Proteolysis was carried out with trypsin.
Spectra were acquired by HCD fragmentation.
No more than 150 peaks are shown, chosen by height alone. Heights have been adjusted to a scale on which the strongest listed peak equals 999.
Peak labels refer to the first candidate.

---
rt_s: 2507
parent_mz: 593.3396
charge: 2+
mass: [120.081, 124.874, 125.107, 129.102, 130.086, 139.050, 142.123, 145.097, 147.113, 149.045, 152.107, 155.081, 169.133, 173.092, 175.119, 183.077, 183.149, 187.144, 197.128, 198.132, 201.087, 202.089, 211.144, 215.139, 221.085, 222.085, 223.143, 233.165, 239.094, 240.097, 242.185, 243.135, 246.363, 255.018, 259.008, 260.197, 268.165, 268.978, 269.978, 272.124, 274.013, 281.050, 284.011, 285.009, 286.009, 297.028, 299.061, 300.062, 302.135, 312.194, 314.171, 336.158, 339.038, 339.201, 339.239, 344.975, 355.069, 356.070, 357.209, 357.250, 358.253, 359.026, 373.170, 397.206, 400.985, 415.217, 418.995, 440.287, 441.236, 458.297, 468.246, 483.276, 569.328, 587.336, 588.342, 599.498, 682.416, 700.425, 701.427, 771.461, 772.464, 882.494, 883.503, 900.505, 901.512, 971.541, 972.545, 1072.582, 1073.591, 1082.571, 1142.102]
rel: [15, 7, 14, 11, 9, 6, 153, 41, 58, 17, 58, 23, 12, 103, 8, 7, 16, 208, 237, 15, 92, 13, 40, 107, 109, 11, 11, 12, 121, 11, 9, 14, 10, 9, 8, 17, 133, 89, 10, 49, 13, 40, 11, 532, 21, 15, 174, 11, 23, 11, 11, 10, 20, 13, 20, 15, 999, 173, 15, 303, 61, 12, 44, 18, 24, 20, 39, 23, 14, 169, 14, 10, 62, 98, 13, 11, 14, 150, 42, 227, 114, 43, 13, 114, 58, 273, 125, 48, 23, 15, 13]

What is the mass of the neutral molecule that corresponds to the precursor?
1184.665 Da; that is (m/z − 1.00728) times 2.

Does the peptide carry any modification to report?
Yes; deamidation on Q7.

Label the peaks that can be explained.
147.113 [y1], 260.197 [y2], 357.250 [y3], 458.297 [y4], 587.336 [y5], 700.425 [y6], 771.461 [y7], 900.505 [y8], 971.541 [y9], 1072.582 [y10], 215.139 [b2], 415.217 [b4], 129.102 [y1-H2O], 130.086 [y1-NH3], 242.185 [y2-H2O], 339.239 [y3-H2O], 440.287 [y4-H2O], 569.328 [y5-H2O], 682.416 [y6-H2O], 882.494 [y8-H2O], 197.128 [b2-H2O], 268.165 [b3-H2O], 397.206 [b4-H2O], 468.246 [b5-H2O], 187.144 [a2], 145.097 [int(TA-CO)], 155.081 [int(TA-H2O)], 173.092 [int(TA)], 183.077 [int(AE-H2O)], 183.149 [int(PL-CO)], 201.087 [int(AE)], 211.144 [int(PL)], 243.135 [int(IQ[+0.9840])], 272.124 [int(AEA)], 302.135 [int(TAE)], 312.194 [int(TPL)], 314.171 [int(EAI)], 373.170 [int(TAEA)], 441.236 [int(IQ[+0.9840]TP)], 198.132 [b2-H2O iso1], 202.089 [int(AE) iso1], 358.253 [y3 iso1], 588.342 [y5 iso1], 701.427 [y6 iso1], 772.464 [y7 iso1], 883.503 [y8-H2O iso1], 901.512 [y8 iso1], 972.545 [y9 iso1], 1073.591 [y10 iso1]

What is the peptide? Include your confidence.
LTAEAIQ[+0.9840]TPLK, 99%

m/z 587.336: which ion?
You are looking at y5 at m/z 587.336, which corresponds to the last 5 residues (QTPLK), charge 1+.